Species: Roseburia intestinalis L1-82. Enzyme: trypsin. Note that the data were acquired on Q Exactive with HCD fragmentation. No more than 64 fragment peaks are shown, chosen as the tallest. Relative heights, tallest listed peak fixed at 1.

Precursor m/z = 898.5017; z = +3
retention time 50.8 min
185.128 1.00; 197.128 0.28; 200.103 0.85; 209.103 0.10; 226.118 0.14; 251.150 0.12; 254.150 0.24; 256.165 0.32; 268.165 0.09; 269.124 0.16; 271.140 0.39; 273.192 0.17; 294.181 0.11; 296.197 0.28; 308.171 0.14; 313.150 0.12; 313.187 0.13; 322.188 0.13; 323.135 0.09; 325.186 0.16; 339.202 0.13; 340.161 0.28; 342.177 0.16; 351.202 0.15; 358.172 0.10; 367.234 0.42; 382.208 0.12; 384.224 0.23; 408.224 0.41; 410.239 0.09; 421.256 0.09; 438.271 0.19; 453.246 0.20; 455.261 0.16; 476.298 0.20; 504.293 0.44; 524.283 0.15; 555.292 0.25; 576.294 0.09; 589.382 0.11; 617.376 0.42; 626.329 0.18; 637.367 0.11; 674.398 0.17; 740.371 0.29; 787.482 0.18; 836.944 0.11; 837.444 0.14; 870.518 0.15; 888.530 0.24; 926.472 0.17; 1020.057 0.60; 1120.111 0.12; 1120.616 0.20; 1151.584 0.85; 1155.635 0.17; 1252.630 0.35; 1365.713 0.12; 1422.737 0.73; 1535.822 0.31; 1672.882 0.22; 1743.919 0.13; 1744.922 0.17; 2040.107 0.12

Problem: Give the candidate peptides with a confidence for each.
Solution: AIAQASIPVVAHLGLTPQSVNAFGGFK (secure, 99%)

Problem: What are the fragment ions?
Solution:
294.181  y2 +FK
351.202  y3 +G
408.224  y4 +G
555.292  y5 +F
626.329  y6 +A
740.371  y7 +N
926.472  y9 +SV
1151.584  y11 +PQ
576.294  y11++
1252.630  y12 +T
1365.713  y13 +L
1422.737  y14 +G
1535.822  y15 +L
1672.882  y16 +H
836.944  y16++
1743.919  y17 +A
1020.057  y20++ +PVV
1120.111  y22++ +SI
1155.635  y23++ +A
185.128  b2 +AI
256.165  b3 +A
384.224  b4 +Q
455.261  b5 +A
524.283  b6-H2O
637.367  b7-H2O
197.128  PV internal
200.103  AQ internal
209.103  AH internal
226.118  PQ internal
251.150  HL internal
271.140  AQA internal
296.197  PVV internal
308.171  VAH internal
313.150  PQS internal
313.187  IAQ internal
322.188  AHL internal
358.172  AQAS internal
367.234  PVVA internal
421.256  VAHL internal
504.293  PVVAH internal
617.376  PVVAHL internal
837.444  y16++ isotope
1120.616  y22++ isotope
1744.922  y17 isotope

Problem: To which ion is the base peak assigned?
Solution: m/z: 185.128 | Ion: b2 | Description: the first 2 residues (AI), charge 1+

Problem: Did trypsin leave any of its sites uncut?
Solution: No, none.

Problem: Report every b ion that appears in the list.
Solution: b2, b3, b4 and b5.